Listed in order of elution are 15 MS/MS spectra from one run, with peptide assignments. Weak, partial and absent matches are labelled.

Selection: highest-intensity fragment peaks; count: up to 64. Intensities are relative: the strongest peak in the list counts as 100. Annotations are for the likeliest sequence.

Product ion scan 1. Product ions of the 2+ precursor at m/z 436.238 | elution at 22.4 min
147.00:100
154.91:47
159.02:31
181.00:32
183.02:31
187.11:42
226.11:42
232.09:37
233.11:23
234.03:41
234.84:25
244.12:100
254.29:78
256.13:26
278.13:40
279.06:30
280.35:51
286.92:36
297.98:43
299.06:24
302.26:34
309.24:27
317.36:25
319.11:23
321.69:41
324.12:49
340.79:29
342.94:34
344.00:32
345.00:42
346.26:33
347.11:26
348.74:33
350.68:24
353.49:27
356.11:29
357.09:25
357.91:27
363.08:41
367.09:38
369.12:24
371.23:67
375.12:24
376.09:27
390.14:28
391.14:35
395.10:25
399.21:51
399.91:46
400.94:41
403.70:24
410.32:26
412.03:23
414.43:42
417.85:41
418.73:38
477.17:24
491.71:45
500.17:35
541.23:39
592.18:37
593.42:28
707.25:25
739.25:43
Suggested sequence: unassigned

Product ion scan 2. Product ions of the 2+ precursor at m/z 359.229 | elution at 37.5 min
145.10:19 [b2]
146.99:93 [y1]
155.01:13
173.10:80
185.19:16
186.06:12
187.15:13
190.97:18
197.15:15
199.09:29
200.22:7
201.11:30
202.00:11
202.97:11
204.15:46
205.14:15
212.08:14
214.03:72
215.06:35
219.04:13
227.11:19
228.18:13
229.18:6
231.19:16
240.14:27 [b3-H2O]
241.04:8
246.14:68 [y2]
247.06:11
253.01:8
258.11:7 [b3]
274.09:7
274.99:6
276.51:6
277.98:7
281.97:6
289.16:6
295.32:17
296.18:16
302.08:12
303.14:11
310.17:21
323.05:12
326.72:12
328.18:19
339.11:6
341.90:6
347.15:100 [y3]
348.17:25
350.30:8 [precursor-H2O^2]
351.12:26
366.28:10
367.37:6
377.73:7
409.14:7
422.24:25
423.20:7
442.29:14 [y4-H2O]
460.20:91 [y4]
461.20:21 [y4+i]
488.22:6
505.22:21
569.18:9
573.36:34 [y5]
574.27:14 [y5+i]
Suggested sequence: GSLITVK (80%)

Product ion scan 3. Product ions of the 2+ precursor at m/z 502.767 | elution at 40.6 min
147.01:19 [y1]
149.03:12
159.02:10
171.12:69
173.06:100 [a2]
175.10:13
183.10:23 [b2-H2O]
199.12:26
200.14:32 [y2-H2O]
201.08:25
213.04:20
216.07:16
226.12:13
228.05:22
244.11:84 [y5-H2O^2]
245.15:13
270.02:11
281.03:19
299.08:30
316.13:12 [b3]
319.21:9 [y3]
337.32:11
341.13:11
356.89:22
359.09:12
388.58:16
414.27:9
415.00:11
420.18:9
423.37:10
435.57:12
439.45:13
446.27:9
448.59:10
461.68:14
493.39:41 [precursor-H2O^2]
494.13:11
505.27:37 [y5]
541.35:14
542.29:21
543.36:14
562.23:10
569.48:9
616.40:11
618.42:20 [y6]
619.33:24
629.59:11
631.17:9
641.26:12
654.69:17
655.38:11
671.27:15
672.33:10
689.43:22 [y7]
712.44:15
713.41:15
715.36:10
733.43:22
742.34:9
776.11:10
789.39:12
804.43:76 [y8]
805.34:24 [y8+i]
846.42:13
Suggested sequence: SIDALGETAK (95%)

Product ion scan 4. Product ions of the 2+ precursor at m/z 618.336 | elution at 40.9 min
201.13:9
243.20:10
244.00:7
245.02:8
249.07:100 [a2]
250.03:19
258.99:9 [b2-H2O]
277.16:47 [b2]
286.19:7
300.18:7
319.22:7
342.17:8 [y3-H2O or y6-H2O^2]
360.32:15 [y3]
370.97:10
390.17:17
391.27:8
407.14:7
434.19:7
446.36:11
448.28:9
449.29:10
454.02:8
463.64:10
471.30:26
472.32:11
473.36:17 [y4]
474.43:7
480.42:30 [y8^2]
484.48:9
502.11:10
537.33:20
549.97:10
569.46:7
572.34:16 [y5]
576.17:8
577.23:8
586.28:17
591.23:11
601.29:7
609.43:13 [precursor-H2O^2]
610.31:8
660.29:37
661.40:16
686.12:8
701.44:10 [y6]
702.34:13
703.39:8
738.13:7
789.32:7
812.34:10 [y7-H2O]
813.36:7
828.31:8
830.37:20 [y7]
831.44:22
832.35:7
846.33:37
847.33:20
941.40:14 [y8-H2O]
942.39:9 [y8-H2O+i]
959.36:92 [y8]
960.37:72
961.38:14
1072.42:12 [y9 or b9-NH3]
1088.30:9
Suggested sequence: YIEEEVIRGK (99%)

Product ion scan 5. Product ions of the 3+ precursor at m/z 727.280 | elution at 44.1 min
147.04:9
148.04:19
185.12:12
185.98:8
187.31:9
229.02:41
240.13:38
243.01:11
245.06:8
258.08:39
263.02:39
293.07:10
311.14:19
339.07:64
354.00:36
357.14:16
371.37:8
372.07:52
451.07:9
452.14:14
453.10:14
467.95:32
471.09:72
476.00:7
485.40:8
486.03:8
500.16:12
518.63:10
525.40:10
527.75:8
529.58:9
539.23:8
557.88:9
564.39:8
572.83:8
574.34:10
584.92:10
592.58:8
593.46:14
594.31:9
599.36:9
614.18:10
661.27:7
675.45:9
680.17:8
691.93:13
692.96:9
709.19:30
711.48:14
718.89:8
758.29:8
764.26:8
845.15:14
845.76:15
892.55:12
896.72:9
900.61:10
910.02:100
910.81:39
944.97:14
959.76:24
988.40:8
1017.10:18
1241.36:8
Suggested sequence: no reliable match

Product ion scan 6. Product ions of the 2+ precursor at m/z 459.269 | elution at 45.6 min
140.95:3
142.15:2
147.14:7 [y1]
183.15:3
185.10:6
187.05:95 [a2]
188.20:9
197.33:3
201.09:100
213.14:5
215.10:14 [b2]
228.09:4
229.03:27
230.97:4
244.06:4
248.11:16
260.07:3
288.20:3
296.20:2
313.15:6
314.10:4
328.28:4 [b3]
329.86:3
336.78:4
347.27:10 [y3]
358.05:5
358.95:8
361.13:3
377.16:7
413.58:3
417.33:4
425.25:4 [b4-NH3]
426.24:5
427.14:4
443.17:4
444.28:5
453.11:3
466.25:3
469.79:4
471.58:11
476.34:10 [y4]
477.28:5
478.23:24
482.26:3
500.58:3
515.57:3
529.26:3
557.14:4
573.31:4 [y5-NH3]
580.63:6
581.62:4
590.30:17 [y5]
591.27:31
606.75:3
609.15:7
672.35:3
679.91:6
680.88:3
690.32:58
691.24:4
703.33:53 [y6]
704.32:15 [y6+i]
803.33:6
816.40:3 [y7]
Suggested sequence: TLINESLK (98%)

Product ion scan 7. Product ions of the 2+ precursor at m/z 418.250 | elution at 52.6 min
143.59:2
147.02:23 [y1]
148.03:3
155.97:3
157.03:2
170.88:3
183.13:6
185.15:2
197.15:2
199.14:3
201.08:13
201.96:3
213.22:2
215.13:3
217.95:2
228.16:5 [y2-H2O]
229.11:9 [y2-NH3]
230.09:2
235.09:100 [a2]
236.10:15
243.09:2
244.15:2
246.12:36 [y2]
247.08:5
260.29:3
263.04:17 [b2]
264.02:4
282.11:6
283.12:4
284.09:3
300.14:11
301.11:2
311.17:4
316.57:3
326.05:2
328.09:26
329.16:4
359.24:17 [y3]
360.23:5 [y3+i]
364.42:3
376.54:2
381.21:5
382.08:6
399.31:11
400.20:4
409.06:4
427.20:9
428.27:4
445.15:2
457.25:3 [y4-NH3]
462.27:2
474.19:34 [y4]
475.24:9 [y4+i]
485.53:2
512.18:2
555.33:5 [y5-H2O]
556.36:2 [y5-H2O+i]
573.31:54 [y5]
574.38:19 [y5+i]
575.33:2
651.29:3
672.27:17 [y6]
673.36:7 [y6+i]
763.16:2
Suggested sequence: YVVDLVK (98%)

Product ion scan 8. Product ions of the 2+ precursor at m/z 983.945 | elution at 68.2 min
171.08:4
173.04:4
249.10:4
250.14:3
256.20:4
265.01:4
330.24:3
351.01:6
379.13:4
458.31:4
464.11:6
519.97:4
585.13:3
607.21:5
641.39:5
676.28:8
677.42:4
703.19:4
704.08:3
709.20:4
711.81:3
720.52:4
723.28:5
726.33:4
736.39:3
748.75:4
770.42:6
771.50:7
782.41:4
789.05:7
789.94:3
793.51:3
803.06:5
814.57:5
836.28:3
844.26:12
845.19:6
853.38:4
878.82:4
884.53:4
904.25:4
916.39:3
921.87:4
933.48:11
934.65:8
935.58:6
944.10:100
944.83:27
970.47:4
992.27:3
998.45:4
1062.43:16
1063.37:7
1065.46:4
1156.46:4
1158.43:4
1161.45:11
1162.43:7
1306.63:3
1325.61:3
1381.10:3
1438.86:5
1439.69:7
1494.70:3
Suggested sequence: not identified

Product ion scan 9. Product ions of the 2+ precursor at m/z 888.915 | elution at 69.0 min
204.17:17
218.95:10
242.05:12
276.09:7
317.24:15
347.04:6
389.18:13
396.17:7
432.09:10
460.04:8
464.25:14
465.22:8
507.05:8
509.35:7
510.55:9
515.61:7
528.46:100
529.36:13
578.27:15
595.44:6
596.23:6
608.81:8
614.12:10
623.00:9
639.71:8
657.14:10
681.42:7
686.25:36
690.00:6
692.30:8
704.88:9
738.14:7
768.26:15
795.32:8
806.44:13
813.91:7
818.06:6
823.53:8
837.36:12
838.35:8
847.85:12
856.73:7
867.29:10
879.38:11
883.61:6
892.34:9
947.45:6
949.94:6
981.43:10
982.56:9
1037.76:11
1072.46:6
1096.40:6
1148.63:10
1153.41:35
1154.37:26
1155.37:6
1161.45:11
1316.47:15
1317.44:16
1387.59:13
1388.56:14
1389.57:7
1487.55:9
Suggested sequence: unidentified

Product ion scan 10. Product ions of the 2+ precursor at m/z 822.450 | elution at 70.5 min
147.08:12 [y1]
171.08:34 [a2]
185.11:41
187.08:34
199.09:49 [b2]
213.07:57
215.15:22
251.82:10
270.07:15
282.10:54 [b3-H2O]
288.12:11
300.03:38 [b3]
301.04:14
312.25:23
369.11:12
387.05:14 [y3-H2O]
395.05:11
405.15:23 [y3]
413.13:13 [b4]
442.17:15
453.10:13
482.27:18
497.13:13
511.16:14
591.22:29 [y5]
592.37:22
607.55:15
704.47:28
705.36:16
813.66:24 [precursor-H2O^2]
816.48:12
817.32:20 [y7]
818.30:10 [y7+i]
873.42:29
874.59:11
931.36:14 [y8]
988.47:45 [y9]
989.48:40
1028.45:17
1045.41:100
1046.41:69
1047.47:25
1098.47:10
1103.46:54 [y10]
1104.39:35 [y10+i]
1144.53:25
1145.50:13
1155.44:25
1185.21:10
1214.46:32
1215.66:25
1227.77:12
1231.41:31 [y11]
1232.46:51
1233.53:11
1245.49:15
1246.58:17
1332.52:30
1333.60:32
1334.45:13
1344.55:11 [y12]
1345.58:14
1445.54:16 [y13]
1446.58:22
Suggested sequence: VVTIQDGNILSVEEK (99%)

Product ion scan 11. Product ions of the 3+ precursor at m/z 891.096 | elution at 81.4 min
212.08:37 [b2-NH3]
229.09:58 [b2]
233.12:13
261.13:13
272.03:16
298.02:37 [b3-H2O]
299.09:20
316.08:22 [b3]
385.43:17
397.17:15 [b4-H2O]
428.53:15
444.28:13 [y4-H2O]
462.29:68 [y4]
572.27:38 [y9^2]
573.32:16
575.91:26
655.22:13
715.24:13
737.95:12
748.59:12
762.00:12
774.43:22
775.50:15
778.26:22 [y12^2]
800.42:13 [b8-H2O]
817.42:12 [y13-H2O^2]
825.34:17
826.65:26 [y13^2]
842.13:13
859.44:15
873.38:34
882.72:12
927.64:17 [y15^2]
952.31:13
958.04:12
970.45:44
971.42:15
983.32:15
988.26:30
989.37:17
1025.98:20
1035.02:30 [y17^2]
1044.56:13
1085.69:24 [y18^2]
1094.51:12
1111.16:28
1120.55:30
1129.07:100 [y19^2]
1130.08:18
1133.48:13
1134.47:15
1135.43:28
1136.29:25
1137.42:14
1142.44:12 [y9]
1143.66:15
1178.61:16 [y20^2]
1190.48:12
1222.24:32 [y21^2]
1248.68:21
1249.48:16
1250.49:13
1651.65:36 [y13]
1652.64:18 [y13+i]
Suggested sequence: NNSVSTSQTTPHQFYEQFLPFAK (90%)

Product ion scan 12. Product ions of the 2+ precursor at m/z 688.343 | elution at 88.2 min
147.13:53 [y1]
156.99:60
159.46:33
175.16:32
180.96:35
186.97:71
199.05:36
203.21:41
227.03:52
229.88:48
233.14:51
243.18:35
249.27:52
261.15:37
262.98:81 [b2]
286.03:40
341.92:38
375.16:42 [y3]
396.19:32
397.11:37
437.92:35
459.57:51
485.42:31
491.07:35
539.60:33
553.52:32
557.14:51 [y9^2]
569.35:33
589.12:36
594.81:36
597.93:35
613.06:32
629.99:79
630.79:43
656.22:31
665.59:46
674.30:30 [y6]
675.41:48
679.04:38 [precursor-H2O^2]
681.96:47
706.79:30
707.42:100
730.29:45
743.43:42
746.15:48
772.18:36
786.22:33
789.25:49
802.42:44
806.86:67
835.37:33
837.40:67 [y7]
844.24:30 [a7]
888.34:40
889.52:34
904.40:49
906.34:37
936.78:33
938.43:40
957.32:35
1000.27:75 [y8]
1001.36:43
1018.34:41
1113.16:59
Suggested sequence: FDIYYGIEDLK (75%)

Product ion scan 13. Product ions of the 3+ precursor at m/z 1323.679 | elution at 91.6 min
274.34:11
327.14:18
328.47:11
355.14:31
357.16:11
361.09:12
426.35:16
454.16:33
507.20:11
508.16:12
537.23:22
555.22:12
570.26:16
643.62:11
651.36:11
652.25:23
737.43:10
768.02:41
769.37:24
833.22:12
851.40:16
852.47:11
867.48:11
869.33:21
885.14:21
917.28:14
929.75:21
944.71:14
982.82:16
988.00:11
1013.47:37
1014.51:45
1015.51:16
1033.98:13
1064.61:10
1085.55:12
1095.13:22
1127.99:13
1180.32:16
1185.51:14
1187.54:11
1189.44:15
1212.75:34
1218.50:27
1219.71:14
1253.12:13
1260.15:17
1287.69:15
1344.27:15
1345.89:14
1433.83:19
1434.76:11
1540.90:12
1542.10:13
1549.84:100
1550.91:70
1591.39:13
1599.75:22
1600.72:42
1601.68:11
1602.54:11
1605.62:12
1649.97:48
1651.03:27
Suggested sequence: unassigned

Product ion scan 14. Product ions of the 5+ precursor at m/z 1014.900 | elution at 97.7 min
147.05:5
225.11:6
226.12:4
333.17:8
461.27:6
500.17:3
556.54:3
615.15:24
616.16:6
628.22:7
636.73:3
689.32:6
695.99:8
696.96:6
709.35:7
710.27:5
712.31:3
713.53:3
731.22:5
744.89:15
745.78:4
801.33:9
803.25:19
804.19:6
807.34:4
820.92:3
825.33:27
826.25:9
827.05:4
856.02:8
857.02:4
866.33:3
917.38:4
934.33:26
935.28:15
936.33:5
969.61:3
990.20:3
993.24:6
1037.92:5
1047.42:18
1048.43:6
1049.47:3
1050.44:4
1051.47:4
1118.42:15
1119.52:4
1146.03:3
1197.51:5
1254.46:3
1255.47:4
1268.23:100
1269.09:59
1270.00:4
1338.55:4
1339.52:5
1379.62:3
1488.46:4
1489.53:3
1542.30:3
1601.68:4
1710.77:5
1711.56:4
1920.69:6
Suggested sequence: unidentified

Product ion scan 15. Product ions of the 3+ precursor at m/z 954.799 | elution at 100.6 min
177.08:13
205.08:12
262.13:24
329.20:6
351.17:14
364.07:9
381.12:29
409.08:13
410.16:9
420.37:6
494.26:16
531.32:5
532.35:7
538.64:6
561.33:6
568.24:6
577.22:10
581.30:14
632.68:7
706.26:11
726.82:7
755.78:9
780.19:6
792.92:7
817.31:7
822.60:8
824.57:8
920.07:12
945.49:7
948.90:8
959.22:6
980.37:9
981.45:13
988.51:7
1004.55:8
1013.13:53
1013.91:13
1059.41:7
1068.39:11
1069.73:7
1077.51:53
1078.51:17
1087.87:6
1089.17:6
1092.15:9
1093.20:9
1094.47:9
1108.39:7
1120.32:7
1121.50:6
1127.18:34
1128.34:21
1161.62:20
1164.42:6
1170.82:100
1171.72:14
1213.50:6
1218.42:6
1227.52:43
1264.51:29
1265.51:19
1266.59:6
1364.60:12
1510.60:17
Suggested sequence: no confident match

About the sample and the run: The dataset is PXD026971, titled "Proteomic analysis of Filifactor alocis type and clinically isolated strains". The sample was obtained from Filifactor alocis. Sample details: material: cells; medium: fastidious anaerobe agar; time: 3 days; extract: tryptic digest (PreOmics iST). enzyme=trypsin. Acquired on Orbitrap Fusion with HCD. Fragments were measured at unit resolution, so match them within 0.5 m/z.